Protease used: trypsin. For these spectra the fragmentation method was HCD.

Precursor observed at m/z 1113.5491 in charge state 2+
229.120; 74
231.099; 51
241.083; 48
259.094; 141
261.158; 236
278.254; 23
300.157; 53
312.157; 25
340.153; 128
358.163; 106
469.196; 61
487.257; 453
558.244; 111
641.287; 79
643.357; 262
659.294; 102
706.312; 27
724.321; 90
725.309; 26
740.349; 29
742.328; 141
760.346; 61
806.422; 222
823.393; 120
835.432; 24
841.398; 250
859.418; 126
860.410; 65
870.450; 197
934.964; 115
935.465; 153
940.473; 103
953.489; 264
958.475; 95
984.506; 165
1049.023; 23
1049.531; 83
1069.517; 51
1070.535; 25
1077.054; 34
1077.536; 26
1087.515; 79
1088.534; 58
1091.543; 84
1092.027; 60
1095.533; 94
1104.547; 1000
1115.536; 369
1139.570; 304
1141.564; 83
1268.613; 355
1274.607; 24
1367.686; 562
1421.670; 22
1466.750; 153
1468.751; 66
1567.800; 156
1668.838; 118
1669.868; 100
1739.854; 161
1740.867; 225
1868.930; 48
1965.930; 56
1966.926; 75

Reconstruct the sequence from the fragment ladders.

Precursor m/z 1113.5491 at 2+ works out to 2225.084 Da neutral mass.

Series: y; read from: C-terminus; start: water plus a proton (19.018):
y? 261.158: +242.140 = a gap, perhaps E + L/I, or K + N
y? 487.257: +226.099 = a gap, perhaps E + P
y? 643.357: +156.100 = R
y? 806.422: +163.065 = Y
y? 953.489: +147.067 = F
y? 1139.570: +186.081 = W
y? 1268.613: +129.043 = E
y? 1367.686: +99.073 = V
y? 1466.750: +99.064 = V
y? 1567.800: +101.050 = T
y? 1668.838: +101.038 = T
y? 1868.930: +200.092 = a gap, perhaps A + E
Delta (MH+ - last y): 357.16 = residues not identified by this step

b-ion series, N-terminus onward, starting at 1.007 (a proton):
b2 259.094: +258.087 = tentatively E + E
b3 358.163: +99.069 = V
b5 558.244: +200.081 = a gap, perhaps A + E
b6 659.294: +101.050 = T
b7 760.346: +101.052 = T
b8 859.418: +99.072 = V
b9 958.475: +99.057 = V
b10 1087.515: +129.040 = E
b? 1965.930: +878.415 = residues not identified by this step
Gap between the last b ion and the whole peptide (MH+, less water): 242.15 = a gap, perhaps K + N

From these steps alone: [gap 258.087]V[gap 200.081]TTVVEWFYR[gap 226.099][gap 242.140].

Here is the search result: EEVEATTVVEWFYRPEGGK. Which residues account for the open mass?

EE accounts for the 258.087 gap (calc. 258.085).
EA accounts for the 200.081 gap (calc. 200.080).
PE accounts for the 226.099 gap (calc. 226.095).
GGK accounts for the 242.140 gap (calc. 242.138).
The whole peptide comes to 2225.064 Da, against 2225.084 measured.

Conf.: 99%
Labelled peaks: 261.158 (y3+) | 487.257 (y5+) | 643.357 (y6+) | 806.422 (y7+) | 953.489 (y8+) | 1139.570 (y9+) | 1268.613 (y10+) | 1367.686 (y11+) | 1466.750 (y12+) | 1567.800 (y13+) | 1668.838 (y14+) | 870.450 (y15++) | 1868.930 (y16+) | 934.964 (y16++) | 984.506 (y17++) | 1049.023 (y18++) | 259.094 (b2+) | 358.163 (b3+) | 558.244 (b5+) | 659.294 (b6+) | 760.346 (b7+) | 859.418 (b8+) | 958.475 (b9+) | 1087.515 (b10+) | 1739.854 (b14+) | 1965.930 (b16+) | 241.083 (b2-H2O+) | 340.153 (b3-H2O+) | 469.196 (b4-H2O+) | 641.287 (b6-H2O+) | 742.328 (b7-H2O+) | 841.398 (b8-H2O+) | 940.473 (b9-H2O+) | 1069.517 (b10-H2O+) | 231.099 (a2+) | 1104.547 (parent-H2O++) | 229.120 (int(EV)) | 300.157 (int(VEA)) | 935.465 (y16++ 13C) | 1740.867 (b14+ 13C) | 1966.926 (b16+ 13C)